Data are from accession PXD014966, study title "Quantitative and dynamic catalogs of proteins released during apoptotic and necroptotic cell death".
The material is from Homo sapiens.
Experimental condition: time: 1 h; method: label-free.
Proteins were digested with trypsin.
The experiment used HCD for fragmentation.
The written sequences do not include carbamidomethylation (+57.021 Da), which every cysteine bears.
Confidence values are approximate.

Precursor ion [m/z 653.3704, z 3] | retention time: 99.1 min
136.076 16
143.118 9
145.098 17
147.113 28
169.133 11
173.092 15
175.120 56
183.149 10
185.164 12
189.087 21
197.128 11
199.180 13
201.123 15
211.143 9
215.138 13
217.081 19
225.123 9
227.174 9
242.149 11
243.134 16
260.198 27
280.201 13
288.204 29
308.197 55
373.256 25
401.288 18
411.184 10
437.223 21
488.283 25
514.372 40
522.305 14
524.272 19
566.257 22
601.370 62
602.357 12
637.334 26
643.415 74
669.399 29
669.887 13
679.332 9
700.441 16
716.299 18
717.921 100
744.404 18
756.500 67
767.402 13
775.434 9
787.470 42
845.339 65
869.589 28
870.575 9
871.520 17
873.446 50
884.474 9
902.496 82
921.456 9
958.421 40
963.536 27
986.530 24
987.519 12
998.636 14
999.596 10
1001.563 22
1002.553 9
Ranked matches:
#1 SEPPLPPGGQELLELLLR	0.99
Calculated monoisotopic mass: 1957.0884 Da | Precursor mass error: +0.5 ppm | Share of listed intensity explained: 39% | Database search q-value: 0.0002 | Species: Homo sapiens | Order taken from the database: S1-E2, P7-Q10
Ion assignments: 175.120 is y1, 189.087 is a2, 217.081 is b2, 288.204 is y2, 308.197 is internal PPL, 401.288 is y3, 411.184 is b4, 514.372 is y4, 524.272 is b5, 566.257 is internal PPGGQE, 643.415 is y5, 669.399 is y12 2+, 717.921 is y13 2+, 756.500 is y6, 869.589 is y7, 871.520 is y16 2+, 998.636 is y8
Likely co-fragmented peptide: GHYTEGAELVDSVLDVVR/3 at m/z 653.67, with 373.256 is y3, 488.283 is y4, 601.370 is y5, 700.441 is y6, 716.299 is b7, 787.470 is y7, 845.339 is b8, 902.496 is y8, 1001.563 is y9